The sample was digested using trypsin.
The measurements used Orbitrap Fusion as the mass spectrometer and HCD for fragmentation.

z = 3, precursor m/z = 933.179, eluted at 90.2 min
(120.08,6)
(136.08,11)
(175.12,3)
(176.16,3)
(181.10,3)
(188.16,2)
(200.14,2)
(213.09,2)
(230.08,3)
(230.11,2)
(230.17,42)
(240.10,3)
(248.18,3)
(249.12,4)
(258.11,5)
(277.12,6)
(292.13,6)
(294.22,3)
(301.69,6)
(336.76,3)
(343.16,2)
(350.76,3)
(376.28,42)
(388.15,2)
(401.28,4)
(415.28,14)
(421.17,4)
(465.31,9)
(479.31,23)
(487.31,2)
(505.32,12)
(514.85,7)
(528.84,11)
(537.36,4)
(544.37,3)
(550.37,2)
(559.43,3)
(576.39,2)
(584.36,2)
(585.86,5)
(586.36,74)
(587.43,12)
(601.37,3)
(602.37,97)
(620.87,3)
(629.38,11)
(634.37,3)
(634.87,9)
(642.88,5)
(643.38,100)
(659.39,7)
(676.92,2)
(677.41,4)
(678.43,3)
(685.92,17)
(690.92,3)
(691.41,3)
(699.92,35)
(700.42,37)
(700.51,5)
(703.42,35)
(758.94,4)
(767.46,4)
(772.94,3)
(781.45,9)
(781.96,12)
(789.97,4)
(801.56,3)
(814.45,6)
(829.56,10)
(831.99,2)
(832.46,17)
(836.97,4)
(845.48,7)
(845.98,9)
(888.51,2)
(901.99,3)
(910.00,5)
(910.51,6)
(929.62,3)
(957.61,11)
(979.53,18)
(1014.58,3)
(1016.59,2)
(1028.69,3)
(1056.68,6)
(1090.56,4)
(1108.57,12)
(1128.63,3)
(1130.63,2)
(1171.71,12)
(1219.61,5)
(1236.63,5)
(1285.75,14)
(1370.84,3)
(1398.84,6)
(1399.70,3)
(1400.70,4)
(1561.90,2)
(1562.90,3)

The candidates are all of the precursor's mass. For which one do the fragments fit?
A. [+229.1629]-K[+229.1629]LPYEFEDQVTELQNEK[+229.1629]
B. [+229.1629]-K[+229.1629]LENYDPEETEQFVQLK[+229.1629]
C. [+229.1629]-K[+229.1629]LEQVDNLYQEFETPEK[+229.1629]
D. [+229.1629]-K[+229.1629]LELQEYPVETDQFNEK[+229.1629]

Option C.

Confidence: confident
Labelled peaks: {"immonium F": 120.08, "immonium Y": 136.08, "internal DN": 230.08, "internal EQ-CO": 230.11, "intact tag": 230.17, "internal EQ-H2O": 240.10, "internal EF-CO": 249.12, "internal EQ": 258.11, "internal EF": 277.12, "internal YQ": 292.13, "b1(2+)": 294.22, "y3(2+)": 301.69, "internal QVD": 343.16, "b2(2+)": 350.76, "y1": 376.28, "b3(2+)": 415.28, "internal YQE": 421.17, "b4(2+)": 479.31, "y2-H2O": 487.31, "y2": 505.32, "b5(2+)": 528.84, "a1": 559.43, "y3-H2O": 584.36, "b6(2+)": 586.36, "b1": 587.43, "y3": 602.37, "b7-H2O(2+)": 634.37, "b7-NH3(2+)": 634.87, "b7(2+)": 643.38, "b8-H2O(2+)": 690.92, "b8-NH3(2+)": 691.41, "b8(2+)": 699.92, "b8(2+) iso1": 700.42, "b2": 700.51, "y4": 703.42, "b9-NH3(2+)": 772.94, "b9(2+)": 781.45, "b9(2+) iso1": 781.96, "a3": 801.56, "y5-H2O": 814.45, "b3": 829.56, "y5": 832.46, "b10-NH3(2+)": 836.97, "b10(2+)": 845.48, "b10(2+) iso1": 845.98, "b11(2+)": 910.00, "b11(2+) iso1": 910.51, "a4": 929.62, "b4": 957.61, "y6": 979.53, "a5": 1028.69, "b5": 1056.68, "y7-H2O": 1090.56, "y7": 1108.57, "b6": 1171.71, "y8-NH3": 1219.61, "y8": 1236.63, "b7": 1285.75, "a8": 1370.84, "b8": 1398.84, "y9": 1399.70, "y9 iso1": 1400.70, "b9": 1561.90, "b9 iso1": 1562.90}